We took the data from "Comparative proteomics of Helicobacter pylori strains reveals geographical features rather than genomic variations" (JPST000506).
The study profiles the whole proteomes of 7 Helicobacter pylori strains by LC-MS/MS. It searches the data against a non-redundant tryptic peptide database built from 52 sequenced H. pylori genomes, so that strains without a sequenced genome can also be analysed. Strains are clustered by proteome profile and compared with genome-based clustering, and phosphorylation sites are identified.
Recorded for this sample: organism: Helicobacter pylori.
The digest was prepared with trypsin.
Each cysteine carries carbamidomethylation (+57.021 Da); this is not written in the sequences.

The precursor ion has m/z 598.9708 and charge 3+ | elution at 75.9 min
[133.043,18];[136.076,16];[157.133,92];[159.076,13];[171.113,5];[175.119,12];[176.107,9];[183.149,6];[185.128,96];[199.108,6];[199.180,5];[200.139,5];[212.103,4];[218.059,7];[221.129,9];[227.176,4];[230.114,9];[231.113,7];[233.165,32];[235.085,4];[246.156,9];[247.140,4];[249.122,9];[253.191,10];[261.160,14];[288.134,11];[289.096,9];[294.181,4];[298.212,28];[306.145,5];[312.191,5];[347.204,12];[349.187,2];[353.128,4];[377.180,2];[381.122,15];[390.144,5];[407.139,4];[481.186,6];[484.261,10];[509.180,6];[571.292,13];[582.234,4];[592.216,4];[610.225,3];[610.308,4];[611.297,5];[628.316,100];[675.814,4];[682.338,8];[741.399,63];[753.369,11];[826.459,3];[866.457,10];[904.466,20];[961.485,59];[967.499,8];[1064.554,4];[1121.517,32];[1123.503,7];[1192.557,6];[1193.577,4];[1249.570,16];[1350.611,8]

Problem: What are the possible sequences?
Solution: ALLFTGACGYIGSHTAR (confidence 99%)

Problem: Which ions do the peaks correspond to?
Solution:
* 628.316 = y6
* 185.128 = b2
* 157.133 = a2
* 741.399 = y7
* 961.485 = y9
* 233.165 = int LF-CO
* 1121.517 = y10
* 298.212 = b3
* 904.466 = y8
* 133.043 = C(cam) immonium
* 1249.570 = y12
* 136.076 = Y immonium
* 381.122 = int CGY
* 261.160 = int LF
* 571.292 = y5
* 159.076 = int TG
* 347.204 = y3
* 175.119 = y1
* 484.261 = y4
* 289.096 = int GAC
* 221.129 = int FT-CO
* 246.156 = y2
* 230.114 = int TGA
* 249.122 = int FT
* 1350.611 = y13
* 218.059 = int CG
* 231.113 = int FT-H2O
* 1192.557 = y11
* 390.144 = int TGAC
* 306.145 = y6-NH3^2
* 199.180 = int LL-CO
* 171.113 = int IG
* 212.103 = int TGA-H2O
* 610.308 = y6-H2O
* 227.176 = int LL
* 675.814 = y13^2
* 377.180 = int FTGA

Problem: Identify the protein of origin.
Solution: UDP-glucose 4-epimerase (AM496_02940, A0ABD4B601, Helicobacter pylori), residues 2 to 18 (shared; other genes: 13).

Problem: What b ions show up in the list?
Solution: b2 and b3.